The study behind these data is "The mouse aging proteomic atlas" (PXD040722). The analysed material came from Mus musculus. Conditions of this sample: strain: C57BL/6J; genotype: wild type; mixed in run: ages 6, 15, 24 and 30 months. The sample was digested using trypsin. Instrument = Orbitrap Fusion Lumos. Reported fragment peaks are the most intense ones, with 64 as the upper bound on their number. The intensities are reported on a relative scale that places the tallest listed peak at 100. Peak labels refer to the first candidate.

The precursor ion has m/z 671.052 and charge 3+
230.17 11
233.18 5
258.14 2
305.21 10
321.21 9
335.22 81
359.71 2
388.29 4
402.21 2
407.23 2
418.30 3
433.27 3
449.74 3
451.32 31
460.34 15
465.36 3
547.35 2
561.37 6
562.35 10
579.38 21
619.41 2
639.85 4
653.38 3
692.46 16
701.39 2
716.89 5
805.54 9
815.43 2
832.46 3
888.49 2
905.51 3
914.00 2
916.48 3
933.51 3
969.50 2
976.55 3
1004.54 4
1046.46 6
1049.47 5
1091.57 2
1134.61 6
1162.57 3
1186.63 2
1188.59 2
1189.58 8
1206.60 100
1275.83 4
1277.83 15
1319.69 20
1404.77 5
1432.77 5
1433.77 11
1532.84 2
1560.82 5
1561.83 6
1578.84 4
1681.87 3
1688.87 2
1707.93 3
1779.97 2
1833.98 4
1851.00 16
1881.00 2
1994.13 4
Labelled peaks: 451.32: y1 +K[TMTpro]; 579.38: y2 +Q; 692.46: y3 +L; 805.54: y4 +I; 433.27: b1 +[TMTpro]-Q; 359.71: b3²⁺ +RE; 832.46: b4 +N; 933.51: b5 +T; 1004.54: b6 +A; 1091.57: b7 +S; 1206.60: b8 +D; 1319.69: b9 +I; 1432.77: b10 +L; 716.89: b10²⁺; 1560.82: b11 +Q; 561.37: y2-H2O; 562.35: y2-NH3; 1404.77: y10-H2O; 701.39: b3-NH3; 815.43: b4-NH3; 916.48: b5-NH3; 1188.59: b8-H2O; 1189.58: b8-NH3; 905.51: a5; 976.55: a6; 1532.84: a11; 305.21: cleaved tag; 1561.83: b11 M+1
Candidate: [TMTpro]-QRENTASDILQK[TMTpro]
Posterior probability: 99%
Intensity explained: 54%
Cleavages seen: 10 of 11
Taxon: Mus musculus
Measured neutral mass: 2010.134 Da
Residues whose order the peaks leave open: R2-E3